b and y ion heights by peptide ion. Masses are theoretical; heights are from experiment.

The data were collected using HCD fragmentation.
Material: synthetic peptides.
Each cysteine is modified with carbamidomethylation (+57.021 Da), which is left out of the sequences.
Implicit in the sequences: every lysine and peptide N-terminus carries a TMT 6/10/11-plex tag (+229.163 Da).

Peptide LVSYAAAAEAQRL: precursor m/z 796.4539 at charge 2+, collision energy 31
288.2030 49 y2
343.2543 999 b1
416.2616 33 y3
442.3227 639 b2
487.2987 377 y4
529.3547 279 b3
616.3413 49 y5
687.3784 98 y6
692.4180 197 b4
730.9066 279 b12(2+)
758.4155 131 y7
763.4551 262 b5
829.4526 197 y8
834.4922 246 b6
900.4897 229 y9
905.5294 180 b7
976.5665 164 b8
1063.5531 180 y10
1105.6091 197 b9
1150.5851 459 y11
1176.6462 65 b10
1249.6536 459 y12
1304.7048 16 b11

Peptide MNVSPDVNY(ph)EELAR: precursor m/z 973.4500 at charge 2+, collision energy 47
175.1190 729 y1
246.1561 190 y2
359.2401 280 y3
361.2107 679 b1
475.2536 999 b2
488.2827 180 y4
574.3220 300 b3
617.3253 50 y5
661.3541 290 b4
860.3550 30 y6
873.4338 270 b6
972.5022 40 b7
1073.4663 60 y8
1086.5452 20 b8
1285.5460 10 y10

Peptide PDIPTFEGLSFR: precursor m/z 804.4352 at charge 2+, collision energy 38
175.1190 180 y1
322.1874 30 y2
409.2194 30 y3
442.2499 999 b2
522.3035 10 y4
555.3340 210 b3
579.3250 170 y5
708.3675 10 y6
753.4344 40 b5
855.4359 10 y7
900.5028 20 b6
956.4836 10 y8
1029.5454 30 b7
1053.5364 190 y9
1086.5669 50 b8
1166.6205 180 y10
1199.6510 10 b9
1281.6473 10 y11

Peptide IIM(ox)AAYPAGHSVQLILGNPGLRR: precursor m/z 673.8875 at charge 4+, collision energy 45
175.1190 659 y1
299.6928 100 y5(2+)
331.2201 90 y2
343.2543 679 b1
441.7670 50 y8(2+)
456.3383 979 b2
498.3091 40 y9(2+)
598.3784 120 y5
603.3737 569 b3
618.8804 50 y11(2+)
668.4146 110 y12(2+)
674.4108 999 b4
711.9306 220 y13(2+)
712.4213 240 y6
745.4479 480 b5
769.4427 100 y7
808.9708 90 y15(2+)
844.4894 280 y16(2+)
882.5268 130 y8
893.0157 130 y17(2+)
908.5113 120 b6
995.6109 60 y9
1108.6949 60 y10

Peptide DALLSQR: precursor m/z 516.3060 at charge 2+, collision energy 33
175.1190 999 y1
303.1775 80 y2
345.1971 579 b1
390.2096 100 y3
416.2343 260 b2
503.2936 140 y4
529.3184 889 b3
616.3777 130 y5
642.4024 799 b4
687.4148 500 y6
729.4344 350 b5
857.4930 190 b6

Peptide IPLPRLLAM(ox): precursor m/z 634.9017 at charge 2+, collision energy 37
166.0532 67 y1
237.0903 67 y2
343.2543 999 b1
403.7761 117 b5(2+)
440.3070 33 b2
460.3181 33 b6(2+)
516.8602 83 b7(2+)
552.3787 166 b8(2+)
553.3911 266 b3
716.4124 50 y6
926.5492 633 y8

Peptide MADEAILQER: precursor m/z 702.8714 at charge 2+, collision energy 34
175.1190 999 y1
304.1616 100 y2
361.2107 500 b1
432.2478 200 b2
545.3042 100 y4
547.2748 899 b3
676.3173 300 b4
729.4254 300 y6
747.3544 699 b5
858.4680 599 y7
860.4385 599 b6
973.5226 400 b7
1044.5320 300 y9
1230.6238 200 b9

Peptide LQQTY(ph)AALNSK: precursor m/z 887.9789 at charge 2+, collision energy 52
343.2543 999 b1
376.2757 230 y1
463.3078 180 y2
471.3128 589 b2
577.3507 110 y3
599.3714 270 b3
690.4348 40 y4
700.4191 160 b4
761.4719 20 y5
943.4488 30 b5
1014.4859 10 b6

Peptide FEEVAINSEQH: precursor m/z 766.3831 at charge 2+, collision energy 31
156.0768 999 y1
284.1353 110 y2
377.2386 60 b1
413.1779 40 y3
500.2100 60 y4
506.2812 70 b2
614.2529 70 y5
635.3238 140 b3
727.3369 20 y6
734.3922 210 b4
798.3741 20 y7
805.4293 380 b5
918.5134 210 b6
1032.5563 100 b7
1119.5884 50 b8
1248.6310 120 b9
1376.6896 100 b10

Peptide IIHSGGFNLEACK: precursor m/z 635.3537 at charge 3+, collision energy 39
268.6568 120 y2(2+)
297.2023 270 b3(2+)
340.7183 120 b4(2+)
343.2543 250 b1
369.2290 190 b5(2+)
376.2757 639 y1
397.7397 809 b6(2+)
456.3383 380 b2
471.2740 270 b7(2+)
528.2954 999 b8(2+)
536.3064 430 y2
584.8375 200 b9(2+)
593.3973 270 b3
607.3435 779 y3
680.4293 90 b4
736.3861 509 y4
794.4722 100 b6
849.4702 170 y5
1055.5835 70 b8